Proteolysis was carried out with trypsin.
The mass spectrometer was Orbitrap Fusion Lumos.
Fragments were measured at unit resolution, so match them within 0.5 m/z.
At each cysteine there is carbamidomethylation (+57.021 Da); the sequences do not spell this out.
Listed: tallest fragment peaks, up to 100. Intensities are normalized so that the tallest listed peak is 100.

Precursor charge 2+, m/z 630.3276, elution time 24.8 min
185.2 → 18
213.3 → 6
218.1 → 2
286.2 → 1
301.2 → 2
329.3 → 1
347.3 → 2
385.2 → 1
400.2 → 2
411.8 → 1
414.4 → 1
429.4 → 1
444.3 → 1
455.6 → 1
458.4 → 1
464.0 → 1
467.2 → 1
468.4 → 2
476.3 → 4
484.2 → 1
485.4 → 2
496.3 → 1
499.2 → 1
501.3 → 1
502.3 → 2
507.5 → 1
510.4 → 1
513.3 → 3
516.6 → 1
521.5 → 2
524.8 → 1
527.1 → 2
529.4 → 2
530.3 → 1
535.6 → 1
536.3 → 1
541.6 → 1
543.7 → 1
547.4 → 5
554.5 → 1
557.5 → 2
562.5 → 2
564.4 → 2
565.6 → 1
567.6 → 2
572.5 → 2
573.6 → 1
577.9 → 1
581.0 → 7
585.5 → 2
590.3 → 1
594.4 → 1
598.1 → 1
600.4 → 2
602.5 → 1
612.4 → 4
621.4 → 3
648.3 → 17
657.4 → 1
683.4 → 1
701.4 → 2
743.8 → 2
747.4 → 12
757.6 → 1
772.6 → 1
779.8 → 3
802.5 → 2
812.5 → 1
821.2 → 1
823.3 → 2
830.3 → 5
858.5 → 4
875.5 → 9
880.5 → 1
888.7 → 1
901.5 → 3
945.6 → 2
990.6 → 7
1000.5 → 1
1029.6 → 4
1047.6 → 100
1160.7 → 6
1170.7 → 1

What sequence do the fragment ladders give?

The precursor at m/z 630.3276 with charge 2+ has a neutral mass of 1258.641 Da.

With water plus a proton (19.018) as the starting point, the y ladder from the C-terminus reads:
y 347.3: +328.3 = an unassigned stretch
y 476.3: +129.0 = E
y 547.4: +71.1 = A
y 648.3: +100.9 = T
y 747.4: +99.1 = V
y 875.5: +128.1 = K/Q
y 990.6: +115.1 = D
y 1047.6: +57.0 = G
y 1160.7: +113.1 = L/I
From the final y ion to the full peptide (MH+): 98.9 = V

b series (read from the N-terminus; start 1.007, a proton):
b2 213.3: +212.3 = a gap that fits D + P, or L/I + V (order open)
b 513.3: +300.0 = a gap that fits H + Y, or N + W (order open)
b 612.4: +99.1 = V

Putting the steps together: VLGD(K/Q)VTAE<328.3>. This is not a full sequence. Mass does not tell L from I, so L stands for either.

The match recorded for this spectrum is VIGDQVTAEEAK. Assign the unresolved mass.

The gap of 328.3 is EAK, calculated 328.175.
Its calculated mass is 1258.640 Da, and the precursor gives 1258.641.

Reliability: 99%
Fragment annotation: a2 at 185.2, b2 at 213.3, y3 at 347.3, y4 at 476.3, b5 at 513.3, y5-H2O at 529.4, y5 at 547.4, y11^2 at 581.0, b6 at 612.4, prec-H2O^2 at 621.4, y6 at 648.3, y7 at 747.4, y8-NH3 at 858.5, y8 at 875.5, y9 at 990.6, y10-H2O at 1029.6, y10 at 1047.6, y11 at 1160.7